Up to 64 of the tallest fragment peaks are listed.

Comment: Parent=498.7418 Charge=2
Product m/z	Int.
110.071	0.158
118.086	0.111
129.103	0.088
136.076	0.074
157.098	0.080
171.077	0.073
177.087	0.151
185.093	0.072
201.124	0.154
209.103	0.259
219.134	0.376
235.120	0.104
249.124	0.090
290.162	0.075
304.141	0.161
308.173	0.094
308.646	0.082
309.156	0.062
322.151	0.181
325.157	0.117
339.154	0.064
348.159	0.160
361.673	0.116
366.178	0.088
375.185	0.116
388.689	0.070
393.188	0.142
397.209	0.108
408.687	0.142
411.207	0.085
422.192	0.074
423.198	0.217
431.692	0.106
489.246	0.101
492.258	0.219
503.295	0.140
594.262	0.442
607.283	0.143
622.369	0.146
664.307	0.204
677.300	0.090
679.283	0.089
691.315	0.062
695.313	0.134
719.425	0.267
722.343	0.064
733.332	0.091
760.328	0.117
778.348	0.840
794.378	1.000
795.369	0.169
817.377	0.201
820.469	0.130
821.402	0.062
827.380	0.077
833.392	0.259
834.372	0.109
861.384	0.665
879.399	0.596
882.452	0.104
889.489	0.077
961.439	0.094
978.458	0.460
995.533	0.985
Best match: SPHAVDGNTV [high, 99%]
Elemental formula: C41H65N13O16
Precursor mass error: +1.8 ppm
Explained intensity: 48%
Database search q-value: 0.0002
From protein: Heterogeneous nuclear ribonucleoprotein A0 (HNRNPA0, Q13151)
Residues: 68-77
Neutral mass: 995.469 Da
Fragment assignments: 794.378 -> y8-H2O, 778.348 -> b8, 861.384 -> b9-H2O, 879.399 -> b9, 219.134 -> y2, 209.103 -> internal HA, 492.258 -> b5, 423.198 -> internal HAVD, 664.307 -> b7, 322.151 -> b3, 795.369 -> y8-NH3, 110.071 -> H immonium, 201.124 -> y2-H2O, 607.283 -> b6, 393.188 -> b4, 118.086 -> y1, 431.692 -> b9-NH3^2+, 235.120 -> internal PH, 308.173 -> internal HAV, 157.098 -> a2, 185.093 -> b2

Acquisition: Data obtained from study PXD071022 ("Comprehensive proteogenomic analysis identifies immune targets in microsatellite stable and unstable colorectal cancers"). Sample origin: Homo sapiens. Conditions of this sample: material: primary tumor tissue (large intestine); clinical group: mucinous adenocarcinoma; extract: HLA class I peptides (W6/32 immunoprecipitation). The samples were not digested with a protease. Instrument of acquisition: Orbitrap Ascend.